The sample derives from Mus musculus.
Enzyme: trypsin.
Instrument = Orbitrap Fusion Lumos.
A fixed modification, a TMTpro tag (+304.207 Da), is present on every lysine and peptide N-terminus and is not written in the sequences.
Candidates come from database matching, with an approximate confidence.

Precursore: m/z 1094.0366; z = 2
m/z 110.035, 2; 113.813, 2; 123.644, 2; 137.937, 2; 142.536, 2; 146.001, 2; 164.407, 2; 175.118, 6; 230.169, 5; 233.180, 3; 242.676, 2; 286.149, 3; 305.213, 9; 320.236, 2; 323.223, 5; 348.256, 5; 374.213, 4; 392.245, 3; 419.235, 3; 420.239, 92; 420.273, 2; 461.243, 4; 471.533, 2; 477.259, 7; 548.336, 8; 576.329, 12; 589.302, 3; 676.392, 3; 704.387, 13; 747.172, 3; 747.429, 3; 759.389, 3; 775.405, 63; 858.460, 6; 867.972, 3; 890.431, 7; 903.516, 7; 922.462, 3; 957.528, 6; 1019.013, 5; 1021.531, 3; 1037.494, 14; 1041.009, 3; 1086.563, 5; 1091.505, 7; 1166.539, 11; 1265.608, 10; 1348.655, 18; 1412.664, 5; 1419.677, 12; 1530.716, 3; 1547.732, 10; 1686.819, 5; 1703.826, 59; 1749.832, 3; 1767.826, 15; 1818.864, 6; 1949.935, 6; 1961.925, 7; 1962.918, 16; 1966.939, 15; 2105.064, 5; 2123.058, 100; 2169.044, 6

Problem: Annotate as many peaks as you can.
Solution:
175.118 → y1
374.213 → y3
461.243 → y4
589.302 → y5
775.405 → y7
890.431 → y8
1037.494 → y9
1166.539 → y10
1265.608 → y11
1767.826 → y16
420.239 → b1
477.259 → b2
576.329 → b3
704.387 → b4
922.462 → b6
1021.531 → b7
1412.664 → b10
286.149 → y2-NH3
1419.677 → y13-CH4SO
1547.732 → y14-CH4SO
1703.826 → y16-CH4SO
858.460 → b6-CH4SO
957.528 → b7-CH4SO
392.245 → a1
548.336 → a3
676.392 → a4
305.213 → cleaved tag

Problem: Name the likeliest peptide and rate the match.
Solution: N[+0.9840]GVQAM[+15.9949]VEFDSVQSAQR
Estimated probability: 99%

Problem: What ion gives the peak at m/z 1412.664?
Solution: The peak at m/z 1412.664 is assigned to b10, which represents the first 10 residues (NGVQAMVEFD), charge 1+.

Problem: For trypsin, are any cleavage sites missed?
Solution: None.

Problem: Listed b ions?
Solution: b1, b2, b3, b4, b6, b7 and b10.